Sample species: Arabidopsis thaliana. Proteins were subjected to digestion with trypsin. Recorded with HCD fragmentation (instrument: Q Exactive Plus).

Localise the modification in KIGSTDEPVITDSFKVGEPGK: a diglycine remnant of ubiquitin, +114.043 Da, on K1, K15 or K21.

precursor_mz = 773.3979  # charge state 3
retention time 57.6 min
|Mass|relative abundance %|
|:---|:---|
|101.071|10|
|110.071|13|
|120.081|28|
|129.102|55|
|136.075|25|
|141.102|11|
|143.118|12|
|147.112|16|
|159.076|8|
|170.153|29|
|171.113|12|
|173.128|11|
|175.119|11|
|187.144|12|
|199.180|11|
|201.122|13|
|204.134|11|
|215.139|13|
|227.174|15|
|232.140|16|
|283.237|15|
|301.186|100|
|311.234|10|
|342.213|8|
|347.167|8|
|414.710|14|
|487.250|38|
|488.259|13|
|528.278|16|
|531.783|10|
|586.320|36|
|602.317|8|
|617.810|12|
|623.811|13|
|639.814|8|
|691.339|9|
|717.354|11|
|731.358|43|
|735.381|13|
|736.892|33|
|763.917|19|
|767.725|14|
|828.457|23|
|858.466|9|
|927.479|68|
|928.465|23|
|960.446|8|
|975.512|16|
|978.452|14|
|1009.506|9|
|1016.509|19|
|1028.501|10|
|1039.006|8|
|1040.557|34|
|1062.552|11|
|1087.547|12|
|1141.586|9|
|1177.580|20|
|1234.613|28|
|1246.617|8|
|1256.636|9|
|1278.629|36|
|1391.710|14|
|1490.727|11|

Evidence: y(3) at 301.186, y(5) at 487.250 and y(6) at 586.320. Fits K15. Does not fit K21. It is K15, and not K1, that fits b(7) at 731.358, b(9) at 927.479 and y(11) at 1278.629. Localized to K15: KIGSTDEPVITDSFK(gg)VGEPGK.

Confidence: 99%
Assigned peaks: 301.186 y(3), 927.479 b(9), 129.102 y(1)-H2O, 731.358 b(7), 487.250 y(5), 586.320 y(6), 1278.629 y(11), 1040.557 b(10), 736.892 y(13)-H2O++, 120.081 immonium F, 828.457 y(7), 1177.580 y(10), 147.112 y(1), 528.278 internal K(gg)VGE, 975.512 y(8), 414.710 b(8)++, 767.725 p-NH3+++, 1391.710 y(12), 215.139 internal IT, 488.259 y(8)++, 171.113 internal IG, 143.118 internal IG-CO, 187.144 internal IT-CO, 204.134 y(2), 1490.727 b(14), 1062.552 y(9), 141.102 b(3)-H2O++, 531.783 y(9)++, 1009.506 b(18)++, 1256.636 b(12), 342.213 internal K(gg)V, 1039.006 y(19)++, 602.317 b(6), 639.814 y(11)++